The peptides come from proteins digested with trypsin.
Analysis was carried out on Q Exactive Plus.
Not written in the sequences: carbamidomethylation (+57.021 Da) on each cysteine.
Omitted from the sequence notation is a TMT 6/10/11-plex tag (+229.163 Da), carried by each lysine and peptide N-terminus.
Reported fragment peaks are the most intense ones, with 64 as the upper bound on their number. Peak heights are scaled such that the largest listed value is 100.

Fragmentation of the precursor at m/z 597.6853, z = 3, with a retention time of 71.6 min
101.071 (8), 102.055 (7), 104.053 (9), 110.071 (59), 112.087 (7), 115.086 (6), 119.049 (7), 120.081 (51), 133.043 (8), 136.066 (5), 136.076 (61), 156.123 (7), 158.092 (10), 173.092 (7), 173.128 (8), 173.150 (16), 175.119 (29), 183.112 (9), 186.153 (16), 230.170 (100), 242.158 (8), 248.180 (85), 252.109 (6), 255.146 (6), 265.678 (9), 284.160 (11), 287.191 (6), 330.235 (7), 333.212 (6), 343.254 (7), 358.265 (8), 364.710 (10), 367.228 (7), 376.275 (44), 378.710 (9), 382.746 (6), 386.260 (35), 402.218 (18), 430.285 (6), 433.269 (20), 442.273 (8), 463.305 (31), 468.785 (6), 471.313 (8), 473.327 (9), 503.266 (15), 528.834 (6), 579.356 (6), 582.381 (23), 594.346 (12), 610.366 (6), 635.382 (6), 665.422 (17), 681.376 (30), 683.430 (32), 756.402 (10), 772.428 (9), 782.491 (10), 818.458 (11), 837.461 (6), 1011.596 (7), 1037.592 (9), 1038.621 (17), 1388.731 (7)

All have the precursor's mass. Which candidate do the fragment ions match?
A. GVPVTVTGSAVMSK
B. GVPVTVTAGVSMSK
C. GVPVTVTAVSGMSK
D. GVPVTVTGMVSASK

Answer: B

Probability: 99%
Matched peaks:
104.05: immonium M
230.17: whole tag
287.19: b1
358.27: a2
376.28: y1
386.26: b2
463.31: y2
582.38: b4
594.35: y3
665.42: b5-H2O
681.38: y4
683.43: b5
782.49: b6
837.46: y6
1011.60: b9